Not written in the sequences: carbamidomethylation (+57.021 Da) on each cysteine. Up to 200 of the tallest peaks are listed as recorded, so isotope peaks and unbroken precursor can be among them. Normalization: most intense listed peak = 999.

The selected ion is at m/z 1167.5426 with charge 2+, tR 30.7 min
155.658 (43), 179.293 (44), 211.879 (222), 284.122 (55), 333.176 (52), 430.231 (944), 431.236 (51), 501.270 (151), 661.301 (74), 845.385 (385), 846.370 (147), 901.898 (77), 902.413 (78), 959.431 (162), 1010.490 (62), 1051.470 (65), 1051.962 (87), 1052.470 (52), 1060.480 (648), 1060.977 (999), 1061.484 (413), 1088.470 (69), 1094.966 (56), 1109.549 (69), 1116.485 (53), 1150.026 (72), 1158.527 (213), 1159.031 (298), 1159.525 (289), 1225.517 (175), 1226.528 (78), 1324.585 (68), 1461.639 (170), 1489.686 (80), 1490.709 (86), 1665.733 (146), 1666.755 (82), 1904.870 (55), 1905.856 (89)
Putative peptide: LTPGYHGFHVHENPSCAPGEK, confident
Modified residues: only the fixed ones; Monoisotopic mass: 2333.0647 Da; Error: +2.5 ppm; Share of listed intensity explained: 84%; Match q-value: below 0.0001; Observed mass: 2333.071 Da
Explained peaks:
y19++ 13C	1060.977
y4	430.231
y19++	1060.480
y19++ 13C2	1061.484
y8	845.385
precursor-H2O++ 13C	1159.031
precursor-H2O++ 13C2	1159.525
precursor-H2O++	1158.527
y11	1225.517
y13	1461.639
y9	959.431
y5	501.270
y15	1665.733
b13	1489.686
y11 13C	1226.528
y16++	901.898
y6	661.301
y10	1088.470
b10	1109.549
y12	1324.585
y19-H2O++	1051.470
b9	1010.490
int. PGE	284.122
b17	1904.870
y3	333.176
y4 13C	431.236

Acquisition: The origin of the sample is Brucella abortus. Sample details: strain: 104-M; material: cells. The sample was digested using trypsin. MS/MS acquired on Q Exactive.